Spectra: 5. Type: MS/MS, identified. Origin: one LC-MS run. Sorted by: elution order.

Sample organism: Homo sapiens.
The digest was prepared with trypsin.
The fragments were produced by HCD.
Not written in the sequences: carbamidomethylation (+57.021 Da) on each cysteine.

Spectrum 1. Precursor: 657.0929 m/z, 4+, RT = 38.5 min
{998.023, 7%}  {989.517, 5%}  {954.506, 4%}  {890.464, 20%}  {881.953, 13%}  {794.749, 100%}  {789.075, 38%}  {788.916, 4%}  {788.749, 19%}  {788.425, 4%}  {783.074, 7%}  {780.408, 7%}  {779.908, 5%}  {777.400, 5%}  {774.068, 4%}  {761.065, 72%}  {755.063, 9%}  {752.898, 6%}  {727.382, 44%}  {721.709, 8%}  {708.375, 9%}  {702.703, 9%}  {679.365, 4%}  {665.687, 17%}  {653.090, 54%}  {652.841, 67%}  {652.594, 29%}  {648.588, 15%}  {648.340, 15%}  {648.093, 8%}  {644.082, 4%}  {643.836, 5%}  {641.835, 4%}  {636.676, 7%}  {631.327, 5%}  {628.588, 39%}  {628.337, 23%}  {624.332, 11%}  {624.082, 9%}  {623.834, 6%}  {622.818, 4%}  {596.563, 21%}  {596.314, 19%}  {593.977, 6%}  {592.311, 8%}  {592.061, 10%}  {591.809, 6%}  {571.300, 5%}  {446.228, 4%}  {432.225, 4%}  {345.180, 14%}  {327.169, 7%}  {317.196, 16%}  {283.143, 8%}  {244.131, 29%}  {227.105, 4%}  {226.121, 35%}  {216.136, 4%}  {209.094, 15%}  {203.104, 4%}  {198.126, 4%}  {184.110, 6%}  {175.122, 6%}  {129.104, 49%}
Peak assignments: 175.122 is y1; 203.104 is internal TT; 216.136 is a2; 226.121 is b2-18; 227.105 is b2-17; 244.131 is b2; 317.196 is y3; 327.169 is b3-18; 345.180 is b3; 432.225 is y4; 446.228 is b4; 593.977 is y15^3; 596.314 is y21^4; 596.563 is y21^4 M+1; 622.818 is y10^2; 628.337 is y22^4; 628.588 is y22^4 M+1; 636.676 is y16^3; 652.594 is precursor-18^4; 652.841 is precursor-17^4; 653.090 is precursor-17^4 M+1; 665.687 is y17^3; 679.365 is y11^2; 708.375 is y18^3; 727.382 is y19^3; 752.898 is y12^2; 761.065 is y20^3; 779.908 is y13-17^2; 780.408 is y13-17^2 M+1; 788.425 is y13^2; 794.749 is y21^3; 881.953 is y15-17^2; 890.464 is y15^2; 954.506 is y16^2; 989.517 is y17-17^2; 998.023 is y17^2
Best candidate: DKTTGQSKGFAFISFHRREDAAR
Est. probability: 0.99
Intensity explained: 71%
From protein: Eukaryotic translation initiation factor 3 subunit G (EIF3G, O75821)
Precursor neutral mass: 2624.342 Da

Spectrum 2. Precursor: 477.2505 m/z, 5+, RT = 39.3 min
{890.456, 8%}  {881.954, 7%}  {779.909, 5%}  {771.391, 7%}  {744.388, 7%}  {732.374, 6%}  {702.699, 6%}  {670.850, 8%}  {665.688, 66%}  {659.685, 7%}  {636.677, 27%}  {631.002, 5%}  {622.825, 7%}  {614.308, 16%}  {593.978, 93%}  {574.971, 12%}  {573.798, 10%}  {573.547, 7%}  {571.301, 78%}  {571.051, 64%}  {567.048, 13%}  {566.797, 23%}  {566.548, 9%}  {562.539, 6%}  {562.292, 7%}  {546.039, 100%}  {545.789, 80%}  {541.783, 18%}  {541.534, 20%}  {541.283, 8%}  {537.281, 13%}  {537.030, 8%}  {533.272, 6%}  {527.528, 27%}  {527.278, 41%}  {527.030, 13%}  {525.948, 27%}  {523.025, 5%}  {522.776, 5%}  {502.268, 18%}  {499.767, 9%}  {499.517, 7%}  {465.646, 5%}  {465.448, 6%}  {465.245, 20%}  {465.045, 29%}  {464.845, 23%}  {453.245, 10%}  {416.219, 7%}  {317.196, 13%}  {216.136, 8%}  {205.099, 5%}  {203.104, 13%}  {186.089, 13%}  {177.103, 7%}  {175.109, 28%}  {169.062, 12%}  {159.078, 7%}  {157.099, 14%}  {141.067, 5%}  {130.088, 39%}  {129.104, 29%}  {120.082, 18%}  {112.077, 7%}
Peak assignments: 120.082 is immonium F; 175.109 is a2; 203.104 is b2; 317.196 is y3; 453.245 is y11^3; 502.268 is y12^3; 525.948 is y13^3; 574.971 is y14^3; 593.978 is y15^3; 614.308 is y10-17^2; 622.825 is y10^2; 636.677 is y16^3; 665.688 is y17^3; 670.850 is y11-17^2; 744.388 is y12-17^2; 779.909 is y13-17^2; 881.954 is y15-17^2; 890.456 is y15^2
Best candidate: TTGQSKGFAFISFHRREDAAR
Est. probability: 0.99
Intensity explained: 31%
From protein: Eukaryotic translation initiation factor 3 subunit G (EIF3G, O75821)
Precursor neutral mass: 2381.216 Da

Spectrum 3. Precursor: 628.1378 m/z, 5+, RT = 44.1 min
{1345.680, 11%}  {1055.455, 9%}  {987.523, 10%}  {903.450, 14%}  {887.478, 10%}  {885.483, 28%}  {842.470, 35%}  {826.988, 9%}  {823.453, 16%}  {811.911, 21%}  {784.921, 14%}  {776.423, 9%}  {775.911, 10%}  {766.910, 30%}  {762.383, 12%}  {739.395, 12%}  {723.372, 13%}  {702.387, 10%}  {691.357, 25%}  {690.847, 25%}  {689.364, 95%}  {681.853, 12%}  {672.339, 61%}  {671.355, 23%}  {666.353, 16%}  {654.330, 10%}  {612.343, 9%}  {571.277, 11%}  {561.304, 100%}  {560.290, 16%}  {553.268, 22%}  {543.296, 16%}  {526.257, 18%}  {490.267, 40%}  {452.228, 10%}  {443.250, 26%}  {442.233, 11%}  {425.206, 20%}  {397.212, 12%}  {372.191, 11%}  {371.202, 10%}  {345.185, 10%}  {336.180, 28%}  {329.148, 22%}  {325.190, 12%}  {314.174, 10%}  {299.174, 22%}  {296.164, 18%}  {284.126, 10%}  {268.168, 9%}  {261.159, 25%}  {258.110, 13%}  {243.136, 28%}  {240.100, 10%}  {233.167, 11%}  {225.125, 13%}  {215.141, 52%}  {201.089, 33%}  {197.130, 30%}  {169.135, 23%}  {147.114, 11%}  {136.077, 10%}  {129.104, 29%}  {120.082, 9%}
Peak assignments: 129.104 is y1-18; 147.114 is y1; 169.135 is internal PV-28; 197.130 is internal PV; 201.089 is internal AE; 215.141 is a2; 225.125 is b2-18; 240.100 is internal EQ-18; 243.136 is b2; 258.110 is internal EQ; 261.159 is y2; 268.168 is internal LPG; 284.126 is internal PGE; 296.164 is b3-18; 299.174 is internal QLG; 314.174 is b3; 325.190 is internal PVQ; 329.148 is internal AEQ; 336.180 is y6-18^2; 345.185 is y6^2; 372.191 is y3-17; 397.212 is internal LPGE; 425.206 is b4-18; 442.233 is internal LAEQ; 443.250 is y8^2; 490.267 is y4; 526.257 is internal PGELE; 543.296 is y5-18; 553.268 is b5-18; 561.304 is y5; 571.277 is b5; 666.353 is b6-18; 671.355 is y6-18; 672.339 is y6-17; 689.364 is y6; 723.372 is b7-18; 784.921 is precursor^4; 885.483 is y8
Best candidate: ELAEQLGLSTGEKEKLPGELEPVQATQNK
Est. probability: 0.90
Intensity explained: 72%
From protein: Eukaryotic translation initiation factor 3 subunit G (EIF3G, O75821)
Precursor neutral mass: 3135.653 Da

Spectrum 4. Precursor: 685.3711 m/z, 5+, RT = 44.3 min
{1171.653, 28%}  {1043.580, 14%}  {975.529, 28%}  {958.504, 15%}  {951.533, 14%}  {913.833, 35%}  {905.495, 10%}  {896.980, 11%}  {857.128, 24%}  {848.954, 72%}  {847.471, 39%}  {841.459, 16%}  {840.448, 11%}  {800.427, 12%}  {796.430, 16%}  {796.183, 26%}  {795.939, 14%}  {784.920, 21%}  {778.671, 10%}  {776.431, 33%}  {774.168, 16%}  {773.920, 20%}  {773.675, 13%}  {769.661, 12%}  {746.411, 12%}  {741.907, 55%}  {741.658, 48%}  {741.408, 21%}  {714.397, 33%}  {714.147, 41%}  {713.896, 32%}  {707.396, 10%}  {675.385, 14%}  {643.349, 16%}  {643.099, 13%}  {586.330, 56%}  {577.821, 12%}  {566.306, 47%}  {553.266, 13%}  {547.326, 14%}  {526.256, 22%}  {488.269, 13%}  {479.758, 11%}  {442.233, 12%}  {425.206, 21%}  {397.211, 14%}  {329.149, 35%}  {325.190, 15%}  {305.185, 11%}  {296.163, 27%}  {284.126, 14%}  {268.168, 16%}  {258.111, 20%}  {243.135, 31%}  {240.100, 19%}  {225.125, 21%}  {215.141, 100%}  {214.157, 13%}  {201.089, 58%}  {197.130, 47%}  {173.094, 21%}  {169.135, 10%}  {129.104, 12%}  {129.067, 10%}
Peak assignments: 129.104 is y1-18; 169.135 is internal PV-28; 173.094 is internal AT; 197.130 is internal PV; 201.089 is internal AE; 215.141 is a2; 225.125 is b2-18; 240.100 is internal EQ-18; 243.135 is b2; 258.111 is internal EQ; 268.168 is internal LPG; 284.126 is internal PGE; 296.163 is b3-18; 305.185 is y3; 325.190 is internal PVQ; 329.149 is internal AEQ; 397.211 is internal LPGE; 425.206 is b4-18; 442.233 is internal LAEQ; 479.758 is y9-17^2; 488.269 is y9^2; 526.256 is internal PGELE; 547.326 is y5; 553.266 is b5-18; 566.306 is y16^3; 577.821 is y11-17^2; 586.330 is y11^2; 675.385 is y6; 707.396 is y13^2; 776.431 is y7; 800.427 is y15^2; 840.448 is y16-17^2; 847.471 is y8; 848.954 is y16^2; 857.128 is y24^3; 896.980 is y17-17^2; 905.495 is y17^2; 913.833 is y26^3; 951.533 is y27^3; 958.504 is y9-17; 975.529 is y9; 1171.653 is y11
Best candidate: ELAEQLGLSTGEKEKLPGELEPVQATQNKTGK
Est. probability: 0.90
Intensity explained: 69%
From protein: Eukaryotic translation initiation factor 3 subunit G (EIF3G, O75821)
Precursor neutral mass: 3421.819 Da

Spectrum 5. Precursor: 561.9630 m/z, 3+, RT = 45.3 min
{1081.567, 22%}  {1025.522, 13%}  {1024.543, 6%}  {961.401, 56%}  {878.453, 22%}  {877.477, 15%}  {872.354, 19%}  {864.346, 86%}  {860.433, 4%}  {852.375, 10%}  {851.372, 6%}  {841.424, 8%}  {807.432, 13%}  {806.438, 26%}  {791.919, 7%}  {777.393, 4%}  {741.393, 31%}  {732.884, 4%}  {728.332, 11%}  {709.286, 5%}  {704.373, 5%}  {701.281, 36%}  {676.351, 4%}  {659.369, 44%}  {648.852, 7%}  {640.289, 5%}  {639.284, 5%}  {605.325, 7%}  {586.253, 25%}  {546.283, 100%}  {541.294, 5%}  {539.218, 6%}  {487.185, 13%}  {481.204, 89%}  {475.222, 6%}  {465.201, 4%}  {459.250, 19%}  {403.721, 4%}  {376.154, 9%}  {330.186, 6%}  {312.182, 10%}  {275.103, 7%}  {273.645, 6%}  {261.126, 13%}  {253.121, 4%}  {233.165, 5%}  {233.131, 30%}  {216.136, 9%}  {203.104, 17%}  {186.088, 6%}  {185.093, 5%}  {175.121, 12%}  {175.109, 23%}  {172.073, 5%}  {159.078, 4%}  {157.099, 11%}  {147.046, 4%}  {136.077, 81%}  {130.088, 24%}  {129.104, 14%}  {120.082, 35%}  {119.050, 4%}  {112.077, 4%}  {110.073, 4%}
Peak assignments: 110.073 is immonium H; 120.082 is immonium F; 159.078 is internal TG; 175.109 is a2; 175.121 is y1; 185.093 is b2-18; 186.088 is internal GQ; 203.104 is b2; 216.136 is internal SK; 273.645 is y4^2; 312.182 is y2; 330.186 is y5^2; 403.721 is y6^2; 459.250 is y3; 475.222 is b5; 541.294 is y9^2; 546.283 is y4; 648.852 is y11^2; 659.369 is y5; 704.373 is y12-17^2; 732.884 is y13-17^2; 741.393 is y13^2; 791.919 is y14^2; 806.438 is y6; 860.433 is b9-18; 877.477 is y7; 878.453 is b9; 1024.543 is y8; 1025.522 is b10; 1081.567 is y9
Best candidate: TTGQSKGFAFISFHR
Est. probability: 0.99
Intensity explained: 43%
From protein: Eukaryotic translation initiation factor 3 subunit G (EIF3G, O75821)
Precursor neutral mass: 1682.867 Da